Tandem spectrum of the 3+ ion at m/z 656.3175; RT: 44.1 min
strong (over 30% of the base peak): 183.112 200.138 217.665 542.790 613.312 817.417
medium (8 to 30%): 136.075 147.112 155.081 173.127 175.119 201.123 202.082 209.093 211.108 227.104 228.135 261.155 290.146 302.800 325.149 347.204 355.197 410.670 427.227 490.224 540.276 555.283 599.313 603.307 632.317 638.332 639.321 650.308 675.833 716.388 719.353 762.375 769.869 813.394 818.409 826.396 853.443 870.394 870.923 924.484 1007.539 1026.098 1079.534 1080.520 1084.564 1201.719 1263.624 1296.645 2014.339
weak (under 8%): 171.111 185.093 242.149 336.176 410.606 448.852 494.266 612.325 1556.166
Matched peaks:
175.119	y1+ +R
290.146	y2+ +D
490.224	y4+ +AE
603.307	y5+ +L
716.388	y6+ +L
853.443	y7+ +H
427.227	y7++
1079.534	y9+ +PE
540.276	y9++
1263.624	y11+ +PS
632.317	y11++
675.833	y12++ +S
719.353	y13++ +S
769.869	y14++ +T
813.394	y15++ +S
228.135	b2+ +QV
211.108	b2-NH3+
325.149	b3-NH3+
870.394	b9-H2O+
200.138	a2+
650.308	prec-H2O+++
Likeliest peptide: QVNSTSSPSPEHLLAEDR (99%)
Mods: none | Formula: C81H131N25O32 | Monoisotopic mass: 1965.9392 Da | Precursor error: -4.3 ppm | Cleavages seen: 13 of 17 | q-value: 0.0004 | Source protein: Uracil phosphoribosyltransferase homolog (Uprt, B1AVZ0) | Organism: Mus musculus | Measured neutral mass: 1965.931 Da

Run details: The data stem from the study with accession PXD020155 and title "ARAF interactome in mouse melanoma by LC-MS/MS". The sample is from Mus musculus. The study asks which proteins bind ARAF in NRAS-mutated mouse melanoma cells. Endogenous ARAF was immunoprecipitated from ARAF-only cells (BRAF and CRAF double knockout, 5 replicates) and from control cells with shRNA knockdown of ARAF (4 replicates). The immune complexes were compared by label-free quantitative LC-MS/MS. Recorded for this sample: strain: NRAS-mutated mouse melanoma cells; material: cultured melanoma cells; medium: HAM F-12 with 10% fetal bovine serum; extract: anti-ARAF immunoprecipitation, on-bead tryptic digest. Peptides were produced with trypsin as the protease. Note that the data were acquired on Q Exactive HF-X with HCD fragmentation.